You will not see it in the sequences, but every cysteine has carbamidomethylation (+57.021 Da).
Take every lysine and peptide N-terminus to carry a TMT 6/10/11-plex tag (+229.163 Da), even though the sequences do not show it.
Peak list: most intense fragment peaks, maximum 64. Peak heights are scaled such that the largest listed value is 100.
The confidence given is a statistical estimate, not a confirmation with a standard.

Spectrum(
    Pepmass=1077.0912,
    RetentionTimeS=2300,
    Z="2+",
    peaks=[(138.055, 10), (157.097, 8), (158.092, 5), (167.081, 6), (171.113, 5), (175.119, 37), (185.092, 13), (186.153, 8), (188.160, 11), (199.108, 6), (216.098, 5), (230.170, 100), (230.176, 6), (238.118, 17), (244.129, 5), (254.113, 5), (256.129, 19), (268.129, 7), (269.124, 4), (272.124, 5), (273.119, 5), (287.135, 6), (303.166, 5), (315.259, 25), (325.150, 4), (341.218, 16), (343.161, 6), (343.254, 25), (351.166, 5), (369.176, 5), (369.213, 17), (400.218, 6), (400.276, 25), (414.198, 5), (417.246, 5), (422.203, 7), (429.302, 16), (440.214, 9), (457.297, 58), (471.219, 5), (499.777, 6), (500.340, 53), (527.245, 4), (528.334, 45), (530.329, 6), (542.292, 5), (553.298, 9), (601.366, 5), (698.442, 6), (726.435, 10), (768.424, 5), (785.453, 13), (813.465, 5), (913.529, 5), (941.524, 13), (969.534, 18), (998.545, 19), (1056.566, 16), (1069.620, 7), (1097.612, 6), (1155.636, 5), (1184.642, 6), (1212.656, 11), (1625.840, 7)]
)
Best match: LGGAPTSQGVSPSPSAILER (confident, 99%)
Modified residues: only the fixed ones | Mass error: -0.6 ppm | Intensity explained: 88% | Backbone bonds with an ion: 15 of 19 | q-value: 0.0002 | Residues whose order the peaks leave open: P5-T6, P12-S13, P14-S15, L18-E19
Peak assignments:
175.119 → y1
417.246 → y3
530.329 → y4
601.366 → y5
785.453 → y7
969.534 → y9
1056.566 → y10
1155.636 → y11
1212.656 → y12
1625.840 → y16
343.254 → b1
400.276 → b2
457.297 → b3
528.334 → b4
726.435 → b6
813.465 → b7
941.524 → b8
998.545 → b9
1097.612 → b10
1184.642 → b11
158.092 → y1-NH3
287.135 → y2-NH3
400.218 → y3-NH3
768.424 → y7-NH3
315.259 → a1
429.302 → a3
500.340 → a4
698.442 → a6
913.529 → a8
1069.620 → a10
157.097 → internal-GV
167.081 → internal-SP-H2O
171.113 → internal-PT-CO
185.092 → internal-SP
199.108 → internal-PT
216.098 → internal-SQ
238.118 → internal-PSA-H2O
244.129 → internal-GVS
254.113 → internal-SPS-H2O
256.129 → internal-PSA
272.124 → internal-SPS
273.119 → internal-SQG
343.161 → internal-SPSA
369.176 → internal-SPSP
369.213 → internal-PSAI
414.198 → internal-PTSQ
440.214 → internal-PSPSA
471.219 → internal-PTSQG
553.298 → internal-PSPSAI
230.170 → intact tag

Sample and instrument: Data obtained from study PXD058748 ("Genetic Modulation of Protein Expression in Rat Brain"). The biological source of the sample is Rattus norvegicus. The sample: material: whole brain. For digestion, trypsin was used. The spectra come from Orbitrap Fusion, and fragmentation was by HCD.